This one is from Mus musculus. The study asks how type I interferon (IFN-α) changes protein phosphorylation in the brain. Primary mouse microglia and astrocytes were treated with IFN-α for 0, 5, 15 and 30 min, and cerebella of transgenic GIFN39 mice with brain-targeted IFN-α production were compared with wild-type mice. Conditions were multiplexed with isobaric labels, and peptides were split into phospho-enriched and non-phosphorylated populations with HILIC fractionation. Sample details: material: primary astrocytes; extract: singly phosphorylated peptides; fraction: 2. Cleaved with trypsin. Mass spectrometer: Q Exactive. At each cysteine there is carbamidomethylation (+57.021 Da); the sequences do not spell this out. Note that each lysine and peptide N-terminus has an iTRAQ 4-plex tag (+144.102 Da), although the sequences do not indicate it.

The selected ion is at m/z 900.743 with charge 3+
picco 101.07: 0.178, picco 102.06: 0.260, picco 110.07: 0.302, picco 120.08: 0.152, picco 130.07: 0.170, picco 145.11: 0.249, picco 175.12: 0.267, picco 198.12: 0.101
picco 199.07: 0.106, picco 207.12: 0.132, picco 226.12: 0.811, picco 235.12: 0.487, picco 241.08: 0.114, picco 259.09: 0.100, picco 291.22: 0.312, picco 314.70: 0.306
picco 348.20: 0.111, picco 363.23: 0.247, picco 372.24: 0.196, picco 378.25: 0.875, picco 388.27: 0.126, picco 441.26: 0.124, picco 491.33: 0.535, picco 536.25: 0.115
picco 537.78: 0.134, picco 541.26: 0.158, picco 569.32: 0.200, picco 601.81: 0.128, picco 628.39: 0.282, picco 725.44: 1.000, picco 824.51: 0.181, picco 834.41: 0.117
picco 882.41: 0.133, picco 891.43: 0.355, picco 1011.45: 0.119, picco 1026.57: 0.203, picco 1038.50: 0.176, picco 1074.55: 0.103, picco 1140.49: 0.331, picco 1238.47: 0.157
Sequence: LNS[+79.9663]QES[+79.9663]DEEPQISDVPHISK
How sure: firm
Next best: none in contention
PTMs: phosphorylation on S3 and phosphorylation on S6
Chemical formula: C102[13C]6H176N28[15N]2O46P2
Calculated mass: 2699.1972 Da
Explained intensity: 75%
Bonds covered: 8 of 19
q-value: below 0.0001
Species: Mus musculus
Residues the ladder does not order: L1-N2, S3-I12, S13-D14
Peak assignments:
101.07 → immonium Q
102.06 → immonium E
110.07 → immonium H
145.11 → tag ion
198.12 → int. PQ-CO
207.12 → int. PH-CO
226.12 → int. PQ
235.12 → int. PH
241.08 → int. EE-H2O
259.09 → int. EE
291.22 → y1
314.70 → y4²⁺
348.20 → int. PHI
363.23 → y5²⁺
372.24 → b2
378.25 → y2
441.26 → b3-H3PO4
491.33 → y3
541.26 → int. PQISD
569.32 → b4-H3PO4
628.39 → y4
725.44 → y5
824.51 → y6
1026.57 → y8
1238.47 → b9-H3PO4